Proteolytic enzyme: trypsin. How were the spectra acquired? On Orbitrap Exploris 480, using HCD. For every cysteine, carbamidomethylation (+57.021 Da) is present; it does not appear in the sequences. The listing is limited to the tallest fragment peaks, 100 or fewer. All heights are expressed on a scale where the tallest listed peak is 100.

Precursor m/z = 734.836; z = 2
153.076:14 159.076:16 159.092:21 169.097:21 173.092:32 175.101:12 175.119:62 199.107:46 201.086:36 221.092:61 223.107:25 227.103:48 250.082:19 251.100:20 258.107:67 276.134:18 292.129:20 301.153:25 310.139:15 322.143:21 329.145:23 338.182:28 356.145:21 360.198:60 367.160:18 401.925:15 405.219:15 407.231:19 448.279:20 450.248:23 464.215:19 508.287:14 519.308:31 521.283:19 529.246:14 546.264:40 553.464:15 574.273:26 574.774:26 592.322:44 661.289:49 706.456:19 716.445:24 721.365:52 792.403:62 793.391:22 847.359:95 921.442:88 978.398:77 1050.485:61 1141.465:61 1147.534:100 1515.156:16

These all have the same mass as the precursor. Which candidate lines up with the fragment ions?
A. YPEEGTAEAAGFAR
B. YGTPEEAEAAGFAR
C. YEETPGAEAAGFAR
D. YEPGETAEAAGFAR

Answer: B
Number of matched b and y ions: 6 for A, 12 for B, 6 for C and 6 for D.

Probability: 0.99
Peak assignments: 1147.534 (y11), 921.442 (y9), 792.403 (y8), 175.119 (y1), 1050.485 (y10), 221.092 (b2), 721.365 (y7), 592.322 (y6), 574.774 (y11^2+ isotope), 574.273 (y11^2+), 450.248 (y4), 322.143 (b3), 356.145 (internal-PEE), 521.283 (y5), 276.134 (internal-AGF)
Looks chimeric with: AEGAYMWDADGQR, 2+, precursor 735.31. Ions: 201.086 (b2), 258.107 (b3), 329.145 (b4), 360.198 (y3), 546.264 (y5), 661.289 (y6)